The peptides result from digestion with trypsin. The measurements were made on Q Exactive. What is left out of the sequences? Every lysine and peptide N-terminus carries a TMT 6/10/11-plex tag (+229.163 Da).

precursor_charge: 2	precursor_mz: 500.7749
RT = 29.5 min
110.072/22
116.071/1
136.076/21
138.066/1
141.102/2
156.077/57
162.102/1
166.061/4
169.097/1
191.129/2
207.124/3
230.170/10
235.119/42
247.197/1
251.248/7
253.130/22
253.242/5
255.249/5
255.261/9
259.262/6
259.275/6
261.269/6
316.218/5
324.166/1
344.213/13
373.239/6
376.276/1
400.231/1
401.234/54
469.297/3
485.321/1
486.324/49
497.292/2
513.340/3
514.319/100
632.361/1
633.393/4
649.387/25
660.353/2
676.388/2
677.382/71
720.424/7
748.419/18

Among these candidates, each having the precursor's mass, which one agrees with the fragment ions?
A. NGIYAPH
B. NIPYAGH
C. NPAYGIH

Answer: A
Series b and y, matched ions: 8 for A, 2 for B and 2 for C.

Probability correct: 0.98
Peak assignments: H immonium at 110.072, Y immonium at 136.076, y1-H2O at 138.066, internal AP-CO at 141.102, y1 at 156.077, internal AP at 169.097, whole tag at 230.170, y2-H2O at 235.119, y2 at 253.130, a1 at 316.218, y3 at 324.166, b1 at 344.213, a2 at 373.239, b2 at 401.234, a3 at 486.324, b3-NH3 at 497.292, b3 at 514.319, a4 at 649.387, b4-NH3 at 660.353, b4 at 677.382, a5 at 720.424, b5 at 748.419